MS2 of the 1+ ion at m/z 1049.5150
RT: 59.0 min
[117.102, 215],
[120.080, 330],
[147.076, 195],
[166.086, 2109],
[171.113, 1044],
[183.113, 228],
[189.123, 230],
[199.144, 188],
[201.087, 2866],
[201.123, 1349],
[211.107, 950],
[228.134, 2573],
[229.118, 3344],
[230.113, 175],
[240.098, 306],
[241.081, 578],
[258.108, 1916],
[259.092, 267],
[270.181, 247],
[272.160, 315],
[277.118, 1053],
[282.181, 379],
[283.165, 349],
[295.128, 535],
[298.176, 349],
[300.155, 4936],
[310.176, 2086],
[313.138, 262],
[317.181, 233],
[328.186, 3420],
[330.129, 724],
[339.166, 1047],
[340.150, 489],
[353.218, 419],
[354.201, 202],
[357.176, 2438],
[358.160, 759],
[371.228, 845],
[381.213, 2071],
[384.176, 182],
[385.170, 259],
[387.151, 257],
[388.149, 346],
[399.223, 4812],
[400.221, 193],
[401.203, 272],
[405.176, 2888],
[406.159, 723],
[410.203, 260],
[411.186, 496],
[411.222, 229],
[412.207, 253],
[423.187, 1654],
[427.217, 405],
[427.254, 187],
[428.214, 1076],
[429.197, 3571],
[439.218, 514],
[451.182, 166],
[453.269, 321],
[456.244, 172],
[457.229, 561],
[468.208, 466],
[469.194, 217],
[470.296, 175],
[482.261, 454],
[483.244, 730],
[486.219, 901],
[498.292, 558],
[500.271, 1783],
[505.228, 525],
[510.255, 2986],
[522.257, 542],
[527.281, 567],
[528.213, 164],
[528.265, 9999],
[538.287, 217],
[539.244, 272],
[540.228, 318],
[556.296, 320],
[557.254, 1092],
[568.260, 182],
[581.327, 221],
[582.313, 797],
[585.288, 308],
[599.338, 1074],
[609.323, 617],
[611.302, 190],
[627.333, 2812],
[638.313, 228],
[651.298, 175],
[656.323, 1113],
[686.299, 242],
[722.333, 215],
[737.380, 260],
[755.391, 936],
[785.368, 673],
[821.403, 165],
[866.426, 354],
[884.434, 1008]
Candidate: EVVAEVQEF
Assignment confidence: almost certain, 99%
PTMs: none
Precursor mass error: +0.0 ppm
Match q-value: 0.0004
Protein match: Vacuolar protein sorting-associated protein 45 (VPS45, Q9NRW7)
Measured neutral mass: 1048.508 Da
Residues the ladder does not order: E1-V2
Peak assignments:
- immonium F, 120.080
- y(1), 166.086
- int(VA), 171.113
- int(VV), 199.144
- int(AE), 201.087
- a(2), 201.123
- int(VQ), 228.134
- b(2), 229.118
- int(QE-CO), 230.113
- int(QE-H2O), 240.098
- int(QE), 258.108
- int(VVA), 270.181
- y(2)-H2O, 277.118
- y(2), 295.128
- int(VAE), 300.155
- b(3), 328.186
- int(EVQ-H2O), 339.166
- int(EVQ), 357.176
- a(4), 371.228
- b(4)-H2O, 381.213
- b(4), 399.223
- y(3)-H2O, 405.176
- y(3), 423.187
- int(AEVQ), 428.214
- int(EVQE), 486.219
- a(5), 500.271
- y(4)-NH3, 505.228
- b(5)-H2O, 510.255
- y(4), 522.257
- b(5), 528.265
- a(6), 599.338
- b(6)-H2O, 609.323
- b(6), 627.333
- y(5), 651.298
- y(6), 722.333
- b(7)-H2O, 737.380
- b(7), 755.391
- y(7), 821.403
- b(8)-H2O, 866.426
- b(8), 884.434

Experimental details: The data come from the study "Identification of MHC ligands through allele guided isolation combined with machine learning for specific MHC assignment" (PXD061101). Taxonomy: Homo sapiens. Sample details: strain: LP-1; material: cell line MHC class I immunopeptides; extract: 20% acetonitrile C18 elution. Measurement was carried out with no protease digestion. Spectra were acquired by HCD fragmentation; the instrument was Q Exactive.